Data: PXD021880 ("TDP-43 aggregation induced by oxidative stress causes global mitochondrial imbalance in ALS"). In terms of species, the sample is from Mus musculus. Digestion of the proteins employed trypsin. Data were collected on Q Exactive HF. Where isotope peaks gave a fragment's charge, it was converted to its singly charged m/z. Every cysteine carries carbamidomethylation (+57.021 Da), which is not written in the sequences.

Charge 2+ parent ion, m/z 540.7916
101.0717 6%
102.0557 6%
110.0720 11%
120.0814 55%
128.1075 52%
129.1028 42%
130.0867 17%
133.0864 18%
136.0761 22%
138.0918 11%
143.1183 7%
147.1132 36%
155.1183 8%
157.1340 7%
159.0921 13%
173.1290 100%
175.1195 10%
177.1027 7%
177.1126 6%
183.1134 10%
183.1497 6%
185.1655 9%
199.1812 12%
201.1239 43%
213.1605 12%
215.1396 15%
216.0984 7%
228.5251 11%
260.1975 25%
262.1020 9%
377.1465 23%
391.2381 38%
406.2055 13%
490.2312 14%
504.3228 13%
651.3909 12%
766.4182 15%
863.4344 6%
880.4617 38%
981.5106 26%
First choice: VTNDFIMLK
Assignment confidence: very strong
Could also be: n/a
Molecular formula: C49H81N11O14S
Mass error: +0.1 ppm
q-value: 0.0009
Cleavage: one end was not made by the enzyme
Annotation:
101.0717 6% none
102.0557 6% none
110.0720 11% none
120.0814 55% immonium F
128.1075 52% none
129.1028 42% y_1-H2O
130.0867 17% y_1-NH3
133.0864 18% none
136.0761 22% none
138.0918 11% none
143.1183 7% none
147.1132 36% y_1
155.1183 8% none
157.1340 7% none
159.0921 13% none
173.1290 100% a_2
175.1195 10% none
177.1027 7% none
177.1126 6% none
183.1134 10% b_2-H2O
183.1497 6% none
185.1655 9% none
199.1812 12% none
201.1239 43% b_2
213.1605 12% none
215.1396 15% none
216.0984 7% internal-TN
228.5251 11% none
260.1975 25% y_2
262.1020 9% none
377.1465 23% internal-NDF
391.2381 38% y_3
406.2055 13% none
490.2312 14% internal-NDFI
504.3228 13% y_4
651.3909 12% y_5
766.4182 15% y_6
863.4344 6% y_7-NH3
880.4617 38% y_7
981.5106 26% y_8